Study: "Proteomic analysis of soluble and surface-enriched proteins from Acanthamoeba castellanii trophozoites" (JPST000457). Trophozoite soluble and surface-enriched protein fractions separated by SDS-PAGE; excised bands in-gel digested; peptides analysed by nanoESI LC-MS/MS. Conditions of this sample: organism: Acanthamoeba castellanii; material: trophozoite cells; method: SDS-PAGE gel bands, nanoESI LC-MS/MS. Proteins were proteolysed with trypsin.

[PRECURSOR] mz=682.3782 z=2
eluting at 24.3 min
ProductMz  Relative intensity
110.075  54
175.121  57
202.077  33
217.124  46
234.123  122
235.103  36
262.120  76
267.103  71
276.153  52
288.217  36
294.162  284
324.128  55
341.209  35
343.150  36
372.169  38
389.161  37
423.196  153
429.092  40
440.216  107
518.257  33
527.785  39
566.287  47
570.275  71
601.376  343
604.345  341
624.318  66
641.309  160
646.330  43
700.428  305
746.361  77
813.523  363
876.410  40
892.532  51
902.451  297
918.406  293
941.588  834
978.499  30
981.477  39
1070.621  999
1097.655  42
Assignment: VGHEQLVGE[Methyl]IIR
Certainty: 0.85
Close rivals: anything else (confidence 0.15)
Elemental formula: C60H102N18O18 | Mass error: -14.7 ppm | Matched intensity: 66% | Backbone bonds with an ion: 7 of 11 | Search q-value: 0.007 | Order not shown by the fragments: V1-G2, G8-I11
Assignments: y1 175.121, b3-H2O 276.153, b3 294.162, internal GHE 324.128, b4 423.196, y5 601.376, y10++ 604.345, b6-H2O 646.330, y6 700.428, b7-NH3 746.361, y7 813.523, y8 941.588, y9 1070.621